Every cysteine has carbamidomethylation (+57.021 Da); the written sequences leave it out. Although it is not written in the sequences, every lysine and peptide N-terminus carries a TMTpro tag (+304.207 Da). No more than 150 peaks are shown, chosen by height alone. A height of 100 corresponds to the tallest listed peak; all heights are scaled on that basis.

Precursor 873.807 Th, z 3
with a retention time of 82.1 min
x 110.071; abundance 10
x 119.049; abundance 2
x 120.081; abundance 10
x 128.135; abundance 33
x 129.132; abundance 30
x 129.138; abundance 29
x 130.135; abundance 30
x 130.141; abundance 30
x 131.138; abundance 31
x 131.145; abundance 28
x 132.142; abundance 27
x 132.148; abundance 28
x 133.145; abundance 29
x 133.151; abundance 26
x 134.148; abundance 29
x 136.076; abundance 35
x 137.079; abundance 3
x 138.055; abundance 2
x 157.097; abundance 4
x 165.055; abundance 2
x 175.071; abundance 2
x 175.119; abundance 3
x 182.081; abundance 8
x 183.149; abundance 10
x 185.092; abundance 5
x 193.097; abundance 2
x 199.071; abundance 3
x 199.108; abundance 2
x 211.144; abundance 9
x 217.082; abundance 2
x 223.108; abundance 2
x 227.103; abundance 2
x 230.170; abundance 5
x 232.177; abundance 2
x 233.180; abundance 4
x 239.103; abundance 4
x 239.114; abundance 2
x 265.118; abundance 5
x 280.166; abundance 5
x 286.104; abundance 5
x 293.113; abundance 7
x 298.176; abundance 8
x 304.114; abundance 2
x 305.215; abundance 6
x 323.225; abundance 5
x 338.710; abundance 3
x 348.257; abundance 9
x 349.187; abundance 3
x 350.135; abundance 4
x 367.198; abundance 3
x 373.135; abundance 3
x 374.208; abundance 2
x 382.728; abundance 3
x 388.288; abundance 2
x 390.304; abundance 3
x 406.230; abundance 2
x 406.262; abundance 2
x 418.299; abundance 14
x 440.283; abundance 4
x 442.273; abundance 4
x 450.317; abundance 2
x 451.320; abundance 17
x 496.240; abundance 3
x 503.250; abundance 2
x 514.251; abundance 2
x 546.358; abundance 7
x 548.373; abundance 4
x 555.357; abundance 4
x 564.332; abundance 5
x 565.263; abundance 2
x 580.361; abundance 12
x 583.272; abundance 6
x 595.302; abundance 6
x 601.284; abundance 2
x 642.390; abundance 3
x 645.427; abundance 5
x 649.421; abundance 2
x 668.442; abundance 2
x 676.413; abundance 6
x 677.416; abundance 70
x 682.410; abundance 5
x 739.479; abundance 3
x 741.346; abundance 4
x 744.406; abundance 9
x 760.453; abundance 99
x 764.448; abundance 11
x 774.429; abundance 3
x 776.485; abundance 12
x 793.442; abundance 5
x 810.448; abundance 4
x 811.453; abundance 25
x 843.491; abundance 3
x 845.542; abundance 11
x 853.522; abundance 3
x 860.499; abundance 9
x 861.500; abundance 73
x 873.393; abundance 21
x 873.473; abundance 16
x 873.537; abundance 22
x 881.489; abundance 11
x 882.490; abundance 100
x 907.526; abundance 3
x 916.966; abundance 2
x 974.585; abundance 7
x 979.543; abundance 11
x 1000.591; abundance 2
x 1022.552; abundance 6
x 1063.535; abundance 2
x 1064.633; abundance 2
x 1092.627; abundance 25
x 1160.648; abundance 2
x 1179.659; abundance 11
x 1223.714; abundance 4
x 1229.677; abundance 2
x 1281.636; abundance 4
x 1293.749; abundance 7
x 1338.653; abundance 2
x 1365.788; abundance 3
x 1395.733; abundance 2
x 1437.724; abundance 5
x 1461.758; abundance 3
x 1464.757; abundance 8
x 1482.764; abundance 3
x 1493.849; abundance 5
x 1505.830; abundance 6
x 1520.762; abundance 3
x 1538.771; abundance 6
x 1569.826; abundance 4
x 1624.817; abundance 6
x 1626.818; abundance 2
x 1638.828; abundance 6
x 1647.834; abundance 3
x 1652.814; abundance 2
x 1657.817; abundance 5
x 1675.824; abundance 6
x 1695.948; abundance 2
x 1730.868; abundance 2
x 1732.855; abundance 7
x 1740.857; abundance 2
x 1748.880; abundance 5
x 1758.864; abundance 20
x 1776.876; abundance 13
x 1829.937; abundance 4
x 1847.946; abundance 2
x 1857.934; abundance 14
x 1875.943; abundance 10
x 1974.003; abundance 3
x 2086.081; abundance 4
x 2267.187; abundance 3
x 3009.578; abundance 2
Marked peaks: 128.14 = reporter ion, 129.13 = reporter ion, 129.14 = reporter ion, 130.14 = reporter ion, 130.14 = reporter ion, 131.14 = reporter ion, 131.15 = reporter ion, 132.14 = reporter ion, 132.15 = reporter ion, 133.15 = reporter ion, 133.15 = reporter ion, 134.15 = reporter ion, 136.08 = immonium Y, 137.08 = immonium Y M+1, 157.10 = int PS-CO, 175.07 = int SS, 183.15 = int PL-CO, 185.09 = int PS, 199.07 = int SE-H2O, 199.11 = int PE-CO, 211.14 = int PL, 217.08 = int SE, 227.10 = int PE, 265.12 = int YT, 280.17 = int PLS-H2O, 286.10 = int SSE-H2O, 298.18 = int PLS, 304.11 = int SSE, 305.22 = tag ion, 374.21 = int YLP, 382.73 = y4 2+, 390.30 = a1, 418.30 = b1, 451.32 = y1, 514.25 = int PLSSE, 580.36 = y2, 601.28 = int PLSSES, 677.42 = y3, 682.41 = b3, 764.45 = y4, 793.44 = b4-H2O, 811.45 = b4, 843.49 = y5-H2O, 861.50 = y5, 882.49 = b5, 974.59 = y6, 979.54 = b6, 1064.63 = a7, 1092.63 = b7, 1179.66 = b8, 1395.73 = b10, 1464.76 = b11-H2O, 1482.76 = b11
Top hit: LYTEAPLSSESYLPSPEK [99%]
PTMs: only the fixed ones
Elemental formula: C107[13C]14H189N21[15N]4O38
Theoretical neutral mass: 2618.3976 Da
Matched intensity: 60%
Bond coverage: 15 of 17
Protein match: Inactive phospholipase C-like protein 1 (Plcl1, Q62688)
Position in protein: 516-533

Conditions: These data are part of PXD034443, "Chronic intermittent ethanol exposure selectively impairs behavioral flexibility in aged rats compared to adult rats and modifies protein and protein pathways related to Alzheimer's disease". Species sampled: Rattus norvegicus. Sample details: material: hippocampus; time: aged (70 weeks old at start); tmt mix: ethanol gavage and water gavage rats; fraction: 1. Digestion: trypsin. MS instrument: Q Exactive HF.